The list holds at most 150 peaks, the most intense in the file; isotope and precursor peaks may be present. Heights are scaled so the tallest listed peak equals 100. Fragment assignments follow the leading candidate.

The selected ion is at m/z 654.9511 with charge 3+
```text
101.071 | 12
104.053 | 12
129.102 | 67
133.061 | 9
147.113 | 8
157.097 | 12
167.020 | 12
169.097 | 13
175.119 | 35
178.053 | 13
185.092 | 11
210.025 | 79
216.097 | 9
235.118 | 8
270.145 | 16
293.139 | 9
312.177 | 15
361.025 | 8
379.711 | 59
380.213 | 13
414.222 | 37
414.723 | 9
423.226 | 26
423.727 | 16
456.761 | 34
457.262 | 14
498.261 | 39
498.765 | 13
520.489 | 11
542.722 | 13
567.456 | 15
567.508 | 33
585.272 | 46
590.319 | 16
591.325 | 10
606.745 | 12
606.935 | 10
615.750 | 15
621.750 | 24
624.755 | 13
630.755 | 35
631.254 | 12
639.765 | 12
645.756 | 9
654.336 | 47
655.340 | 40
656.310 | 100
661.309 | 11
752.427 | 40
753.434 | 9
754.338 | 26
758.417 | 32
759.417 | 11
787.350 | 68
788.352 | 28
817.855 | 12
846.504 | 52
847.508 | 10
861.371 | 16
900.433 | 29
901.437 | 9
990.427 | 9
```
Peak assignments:
  175.119 y1
  312.177 y2
  585.272 y5
  293.139 y5(2+)
  787.350 y7
  900.433 y8
  817.855 y15(2+)
  861.371 y16(2+)
  606.935 y17(3+)
  216.097 ASG internal
  101.071 immonium Q
  104.053 immonium M
  788.352 y7 M+1
  901.437 y8 M+1
Rank 1: SGPSGNSC(cam)TSQLMASGEHR
Confidence in the match: 90%
Error: -0.3 ppm | Share of listed intensity explained: 21% | Backbone bonds with an ion: 8 of 18 | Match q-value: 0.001 | From protein: Phosphatidylinositol 4-phosphate 5-kinase type-1 alpha (Pip5k1a, P70182) | Position in protein: 458-476 | Protein's organism: Mus musculus | Neutral mass: 1961.831 Da | Stretches of unproven order: S1-G2, G5-Q11, M13-A14, S15-E17

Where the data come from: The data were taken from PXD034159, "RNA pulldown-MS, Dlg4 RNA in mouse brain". The sample under study is from Mus musculus. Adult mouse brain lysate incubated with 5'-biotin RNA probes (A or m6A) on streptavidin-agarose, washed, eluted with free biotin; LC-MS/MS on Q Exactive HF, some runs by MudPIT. The sample: material: brain lysate; extract: RNA pulldown eluate (biotin elution). The protease used was trypsin. What were the spectra measured on? Q Exactive HF.